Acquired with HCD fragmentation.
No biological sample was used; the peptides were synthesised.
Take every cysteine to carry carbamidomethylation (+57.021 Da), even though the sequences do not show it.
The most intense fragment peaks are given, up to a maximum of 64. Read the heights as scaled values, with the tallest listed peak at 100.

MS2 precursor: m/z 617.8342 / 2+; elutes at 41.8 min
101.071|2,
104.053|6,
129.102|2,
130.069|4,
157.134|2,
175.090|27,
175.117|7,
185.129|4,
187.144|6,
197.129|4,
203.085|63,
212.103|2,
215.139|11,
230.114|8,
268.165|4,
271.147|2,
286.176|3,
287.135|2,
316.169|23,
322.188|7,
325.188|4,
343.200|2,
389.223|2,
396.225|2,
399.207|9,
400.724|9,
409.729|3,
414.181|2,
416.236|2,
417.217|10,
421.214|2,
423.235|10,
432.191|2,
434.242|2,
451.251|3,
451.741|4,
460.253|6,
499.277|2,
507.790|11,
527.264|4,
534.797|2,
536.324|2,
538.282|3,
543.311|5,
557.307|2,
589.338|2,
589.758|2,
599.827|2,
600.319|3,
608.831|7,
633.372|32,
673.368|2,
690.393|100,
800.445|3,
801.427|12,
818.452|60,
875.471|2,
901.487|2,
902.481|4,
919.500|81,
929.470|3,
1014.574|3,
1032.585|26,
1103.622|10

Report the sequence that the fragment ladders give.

The precursor at m/z 617.8342, charge 2+, has a neutral mass of 1233.654 Da.

The y series is read from the C-terminus and starts from water plus a proton (19.018):
y1 175.117: +156.099 = R
y2 322.188: +147.071 = F
y3 423.235: +101.047 = T
y4 536.324: +113.089 = L/I
y5 633.372: +97.048 = P
y6 690.393: +57.021 = G
y7 818.452: +128.059 = Q
y8 919.500: +101.048 = T
y9 1032.585: +113.085 = L/I
y10 1103.622: +71.037 = A
Mass difference, last y ion to MH+: 131.04 = M

The b series is read from the N-terminus and starts from a proton (1.007):
b2 203.085: +202.078 = a mass that would fit A + M, or D + S, or T + T
b3 316.169: +113.084 = L/I
b4 417.217: +101.048 = T

Result: MALTQGPLTFR, 1233.654 Da (calculated). The mass differences alone cannot distinguish L from I.

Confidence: confident
Labelled peaks: Imm-Q (101.07), Imm-M (104.05), AL-CO internal (157.13), a2 (175.09), y1 (175.12), AL internal (185.13), LT-CO internal (187.14), LT-H2O internal (197.13), b2 (203.09), TQ-H2O internal (212.10), LT internal (215.14), TQ internal (230.11), GPL internal (268.17), ALT internal (286.18), TQG internal (287.14), b3 (316.17), y2 (322.19), LTQ-H2O internal (325.19), LTQ internal (343.20), a4 (389.22), QGPL internal (396.23), b4-H2O (399.21), y7-H2O(2+) (400.72), y7(2+) (409.73), b4 (417.22), y3 (423.24), y8-H2O(2+) (451.25), y8-NH3(2+) (451.74), y8(2+) (460.25), y9-H2O(2+) (507.79), b5-H2O (527.26), y4 (536.32), y10-H2O(2+) (543.31), parent-H2O(2+) (608.83), y5 (633.37), y6-NH3 (673.37), y6 (690.39), y7-H2O (800.45), y7-NH3 (801.43), y7 (818.45), y8-H2O (901.49), y8-NH3 (902.48), y8 (919.50), y9-H2O (1014.57), y9 (1032.59), y10 (1103.62)